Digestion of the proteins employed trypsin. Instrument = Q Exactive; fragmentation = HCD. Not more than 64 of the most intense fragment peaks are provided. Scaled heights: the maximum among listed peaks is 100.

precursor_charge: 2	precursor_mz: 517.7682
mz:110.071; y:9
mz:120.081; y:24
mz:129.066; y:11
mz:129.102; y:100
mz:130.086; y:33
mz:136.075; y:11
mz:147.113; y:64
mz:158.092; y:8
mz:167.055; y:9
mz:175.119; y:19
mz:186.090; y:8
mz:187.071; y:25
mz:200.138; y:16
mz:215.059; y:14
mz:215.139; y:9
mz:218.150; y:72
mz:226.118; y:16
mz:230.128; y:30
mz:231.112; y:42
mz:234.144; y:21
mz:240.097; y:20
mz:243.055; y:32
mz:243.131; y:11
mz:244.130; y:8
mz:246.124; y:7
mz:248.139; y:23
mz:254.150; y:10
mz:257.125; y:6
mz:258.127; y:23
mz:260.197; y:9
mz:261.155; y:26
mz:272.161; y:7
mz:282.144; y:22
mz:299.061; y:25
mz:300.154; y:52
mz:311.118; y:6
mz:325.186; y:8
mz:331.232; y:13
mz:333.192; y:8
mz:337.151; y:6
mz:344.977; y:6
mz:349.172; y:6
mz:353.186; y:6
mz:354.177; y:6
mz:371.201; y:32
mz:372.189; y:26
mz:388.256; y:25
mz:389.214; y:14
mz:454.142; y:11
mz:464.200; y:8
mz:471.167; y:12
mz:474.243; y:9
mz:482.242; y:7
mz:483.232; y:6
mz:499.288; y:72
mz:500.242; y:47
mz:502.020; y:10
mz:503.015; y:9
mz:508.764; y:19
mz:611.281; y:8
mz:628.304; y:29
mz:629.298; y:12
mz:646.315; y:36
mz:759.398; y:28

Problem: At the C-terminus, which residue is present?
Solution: That is lysine (K).

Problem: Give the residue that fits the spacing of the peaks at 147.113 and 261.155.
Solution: The separation is 114.042, consistent with asparagine (N) at residue mass 114.043.

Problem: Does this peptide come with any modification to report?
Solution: No, none.

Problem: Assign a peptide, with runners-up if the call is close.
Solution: QFLEQQNK
ID confidence: confident

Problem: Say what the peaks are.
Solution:
120.081 → immonium F
129.102 → y1-H2O
130.086 → y1-NH3
147.113 → y1
244.130 → y2-NH3
248.139 → a2
261.155 → y2
371.201 → y3-H2O
372.189 → b3-NH3
389.214 → b3
508.764 → parent-H2O²⁺
628.304 → b5-H2O
629.298 → b5-NH3
646.315 → b5
759.398 → y6

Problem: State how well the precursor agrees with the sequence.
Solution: Calculation gives m/z 517.7669, hence an error of +2.5 ppm.